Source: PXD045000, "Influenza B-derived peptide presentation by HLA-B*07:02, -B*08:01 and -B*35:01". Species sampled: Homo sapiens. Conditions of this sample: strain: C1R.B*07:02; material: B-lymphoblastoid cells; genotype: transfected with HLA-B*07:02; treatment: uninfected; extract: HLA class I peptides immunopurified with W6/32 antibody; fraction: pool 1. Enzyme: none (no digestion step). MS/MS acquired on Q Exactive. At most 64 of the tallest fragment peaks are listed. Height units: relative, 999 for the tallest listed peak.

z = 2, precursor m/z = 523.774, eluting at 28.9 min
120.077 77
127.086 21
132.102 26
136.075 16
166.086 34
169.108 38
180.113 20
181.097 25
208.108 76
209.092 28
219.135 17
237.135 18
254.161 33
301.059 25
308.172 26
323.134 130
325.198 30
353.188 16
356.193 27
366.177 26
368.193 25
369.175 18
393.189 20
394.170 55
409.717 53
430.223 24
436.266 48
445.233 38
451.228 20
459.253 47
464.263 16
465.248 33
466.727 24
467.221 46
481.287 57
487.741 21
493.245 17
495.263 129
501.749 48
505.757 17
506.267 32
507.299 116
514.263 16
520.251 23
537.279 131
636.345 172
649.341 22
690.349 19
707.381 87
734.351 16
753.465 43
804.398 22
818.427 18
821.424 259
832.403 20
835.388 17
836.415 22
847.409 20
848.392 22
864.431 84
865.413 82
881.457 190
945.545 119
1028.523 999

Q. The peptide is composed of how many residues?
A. Number of residues: 9.

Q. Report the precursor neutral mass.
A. 1045.533 Da, the result of (m/z minus 1.00728) times 2.

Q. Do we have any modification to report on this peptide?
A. No, none to report.

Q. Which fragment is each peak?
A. {"y1": 166.09, "b2-H2O": 208.11, "b2-NH3": 209.09, "b3-NH3": 323.13, "b4-H2O": 393.19, "b4-NH3": 394.17, "y8-NH3++": 451.23, "b5-NH3": 493.25, "y4-NH3": 520.25, "y4": 537.28, "y5": 636.35, "b6-NH3": 649.34, "y6-NH3": 690.35, "y6": 707.38, "y7-NH3": 804.40, "y7": 821.42, "b8-NH3": 864.43, "b8": 881.46}

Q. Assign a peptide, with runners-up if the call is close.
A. QPNAVRTNF
Confidence: 0.99

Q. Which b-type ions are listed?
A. b8.